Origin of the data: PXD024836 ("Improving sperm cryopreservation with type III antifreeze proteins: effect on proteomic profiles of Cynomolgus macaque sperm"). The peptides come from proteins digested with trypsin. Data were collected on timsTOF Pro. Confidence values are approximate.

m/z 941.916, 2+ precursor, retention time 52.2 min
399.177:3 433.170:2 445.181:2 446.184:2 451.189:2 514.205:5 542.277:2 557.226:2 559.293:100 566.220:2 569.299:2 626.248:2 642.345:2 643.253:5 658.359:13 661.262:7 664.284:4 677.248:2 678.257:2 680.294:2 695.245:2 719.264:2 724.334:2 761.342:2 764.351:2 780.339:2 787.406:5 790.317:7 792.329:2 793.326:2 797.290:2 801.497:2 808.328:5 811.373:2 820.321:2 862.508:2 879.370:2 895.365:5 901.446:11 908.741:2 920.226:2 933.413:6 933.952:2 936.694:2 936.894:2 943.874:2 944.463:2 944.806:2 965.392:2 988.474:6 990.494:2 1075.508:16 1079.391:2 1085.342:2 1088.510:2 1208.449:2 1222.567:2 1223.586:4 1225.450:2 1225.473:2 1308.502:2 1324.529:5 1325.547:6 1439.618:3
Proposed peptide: EDLSSEFSSNEVPWTR (fairly high, 90%)
PTMs: none
Bond coverage: 7 of 15
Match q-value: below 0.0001
Identified fragments: 559.293 -> y4, 658.359 -> y5, 787.406 -> y6, 901.446 -> y7, 988.474 -> y8, 1075.508 -> y9, 1222.567 -> y10, 661.262 -> b6, 808.328 -> b7, 895.365 -> b8, 1225.473 -> b11, 1324.529 -> b12, 811.373 -> y14-NH3²⁺, 514.205 -> b5-H2O, 643.253 -> b6-H2O, 790.317 -> b7-H2O, 1079.391 -> b10-NH3, 1208.449 -> b11-NH3, 933.413 -> precursor-NH3²⁺